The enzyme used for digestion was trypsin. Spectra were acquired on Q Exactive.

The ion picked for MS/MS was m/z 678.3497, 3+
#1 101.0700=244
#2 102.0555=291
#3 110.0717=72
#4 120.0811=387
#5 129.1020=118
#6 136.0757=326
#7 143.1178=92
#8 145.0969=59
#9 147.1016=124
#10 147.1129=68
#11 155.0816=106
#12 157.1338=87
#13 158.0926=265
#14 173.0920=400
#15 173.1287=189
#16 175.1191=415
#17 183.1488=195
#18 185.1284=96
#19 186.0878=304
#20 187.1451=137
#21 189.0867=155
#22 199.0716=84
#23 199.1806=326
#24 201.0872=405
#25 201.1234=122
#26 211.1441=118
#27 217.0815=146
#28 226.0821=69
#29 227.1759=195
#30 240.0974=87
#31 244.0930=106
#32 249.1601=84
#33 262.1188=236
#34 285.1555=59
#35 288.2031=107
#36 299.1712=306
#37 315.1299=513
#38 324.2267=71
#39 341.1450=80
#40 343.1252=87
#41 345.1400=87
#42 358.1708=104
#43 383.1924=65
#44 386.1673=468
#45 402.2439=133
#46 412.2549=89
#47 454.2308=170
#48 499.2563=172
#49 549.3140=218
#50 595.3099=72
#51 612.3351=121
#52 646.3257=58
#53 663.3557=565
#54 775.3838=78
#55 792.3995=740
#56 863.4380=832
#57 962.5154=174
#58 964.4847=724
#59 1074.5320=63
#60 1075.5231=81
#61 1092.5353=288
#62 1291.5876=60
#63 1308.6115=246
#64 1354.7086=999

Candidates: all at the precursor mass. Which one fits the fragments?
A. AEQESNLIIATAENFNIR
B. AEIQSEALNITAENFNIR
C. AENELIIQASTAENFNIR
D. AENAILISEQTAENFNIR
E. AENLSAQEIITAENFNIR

D: AENAILISEQTAENFNIR.

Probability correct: 99%
Explained peaks:
101.07  immonium Q
102.06  immonium E
120.08  immonium F
157.13  internal AI-CO
158.09  y1-NH3
173.09  a2
173.13  internal IS-CO
175.12  y1
185.13  internal AI
186.09  internal NA
189.09  internal SE-CO
199.07  internal SE-H2O
199.18  internal IL-CO
201.09  b2
201.12  internal IS
217.08  internal SE
226.08  internal EN-H2O
227.18  internal IL
244.09  internal EN
262.12  internal NF
288.20  y2
299.17  internal NAI
315.13  b3
345.14  internal SEQ
358.17  a4
386.17  b4
402.24  y3
412.25  internal NAIL
499.26  b5
549.31  y4
595.31  b6-NH3
612.34  b6
646.33  y5-NH3
663.36  y5
792.40  y6
863.44  y7
964.48  y8
1074.53  y9-H2O
1075.52  y9-NH3
1092.54  y9
1291.59  y11-NH3
1308.61  y11